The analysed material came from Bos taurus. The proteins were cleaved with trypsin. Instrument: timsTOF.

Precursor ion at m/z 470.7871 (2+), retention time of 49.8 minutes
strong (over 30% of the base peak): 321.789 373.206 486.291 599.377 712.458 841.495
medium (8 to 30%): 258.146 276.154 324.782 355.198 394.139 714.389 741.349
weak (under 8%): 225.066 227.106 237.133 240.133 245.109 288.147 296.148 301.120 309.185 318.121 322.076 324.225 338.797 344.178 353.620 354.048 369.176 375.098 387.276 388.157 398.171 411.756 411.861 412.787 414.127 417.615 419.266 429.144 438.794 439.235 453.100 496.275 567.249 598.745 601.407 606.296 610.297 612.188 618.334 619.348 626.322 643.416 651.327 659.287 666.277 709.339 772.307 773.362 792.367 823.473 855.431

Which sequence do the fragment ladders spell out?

Taking the precursor at m/z 470.7871 with its charge of 2+, we get a neutral mass of 939.560 Da.

In the y series, reading runs from the C-terminus and begins at water plus a proton (19.018):
y2 276.154: +257.136 = a gap, perhaps A + W, or E + K, or R + T
y3 373.206: +97.052 = P
y4 486.291: +113.085 = L/I
y5 599.377: +113.086 = L/I
y6 712.458: +113.081 = L/I
y7 841.495: +129.037 = E
Intact peptide (MH+) less the final y ion: 99.07 = V

What the steps support is VELLLP<gap 257.136>; they leave the rest open. Any L could be I.

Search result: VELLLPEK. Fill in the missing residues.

EK weighs 257.138, for the gap of 257.136.
Calculated mass 939.564 Da; observed 939.560 Da.

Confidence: 99%
Labelled peaks: y2 at 276.154, y3 at 373.206, y4 at 486.291, y5 at 599.377, y6 at 712.458, y7 at 841.495, y2-H2O at 258.146, y3-H2O at 355.198, LLP internal at 324.225